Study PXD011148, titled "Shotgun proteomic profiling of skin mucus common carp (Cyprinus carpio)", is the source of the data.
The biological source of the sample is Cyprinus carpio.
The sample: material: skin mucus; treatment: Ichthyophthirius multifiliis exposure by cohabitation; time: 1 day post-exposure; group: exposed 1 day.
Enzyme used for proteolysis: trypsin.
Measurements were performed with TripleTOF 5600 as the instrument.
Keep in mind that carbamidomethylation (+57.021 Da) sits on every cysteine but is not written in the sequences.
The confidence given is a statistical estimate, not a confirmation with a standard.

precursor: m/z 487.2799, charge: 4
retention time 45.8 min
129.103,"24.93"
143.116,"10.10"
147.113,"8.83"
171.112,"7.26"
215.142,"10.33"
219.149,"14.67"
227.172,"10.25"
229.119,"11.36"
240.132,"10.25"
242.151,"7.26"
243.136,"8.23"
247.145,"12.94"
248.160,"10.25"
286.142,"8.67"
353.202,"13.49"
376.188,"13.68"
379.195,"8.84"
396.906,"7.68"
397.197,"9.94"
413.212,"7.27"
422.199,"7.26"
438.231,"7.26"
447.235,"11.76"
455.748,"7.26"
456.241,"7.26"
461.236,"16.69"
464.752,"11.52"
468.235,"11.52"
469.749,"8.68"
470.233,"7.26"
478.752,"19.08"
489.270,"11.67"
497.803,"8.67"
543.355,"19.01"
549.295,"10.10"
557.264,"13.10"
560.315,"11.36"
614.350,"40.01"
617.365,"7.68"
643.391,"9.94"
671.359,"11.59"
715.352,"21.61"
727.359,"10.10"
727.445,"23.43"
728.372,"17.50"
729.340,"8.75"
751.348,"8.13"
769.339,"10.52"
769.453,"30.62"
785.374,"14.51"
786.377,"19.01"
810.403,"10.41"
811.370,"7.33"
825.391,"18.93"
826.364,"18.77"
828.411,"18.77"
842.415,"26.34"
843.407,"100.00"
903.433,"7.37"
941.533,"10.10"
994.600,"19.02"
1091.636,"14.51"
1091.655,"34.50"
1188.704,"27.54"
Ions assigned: y1 (147.113) | y2 (248.160) | y5 (543.355) | y7 (769.453) | y9 (994.600) | y9²⁺ (497.803) | y10 (1091.655) | y11 (1188.704) | y11³⁺ (396.906) | y12²⁺ (643.391) | b2 (247.145) | b3 (376.188) | b4 (489.270) | b5 (560.315) | y1-H2O (129.103) | y4-NH3²⁺ (215.142) | a2 (219.149)
Best hit: FVEIATPPPPKPEPVVTK
Estimated confidence: very strong, 99%
Other possibilities: n/a
Elemental formula: C93H148N20O25
Monoisotopic mass: 1945.0925 Da
Error: -1.0 ppm
Explained intensity: 29%
Source protein: Keratin, type I cytoskeletal 19-like (LOC109047303, A0A8C2CX00)
Residues: 398-415
Organism: Cyprinus carpio
Neutral mass: 1945.090 Da
Residues the ladder does not order: F1-V2, P10-K11, P12-E13, P14-V16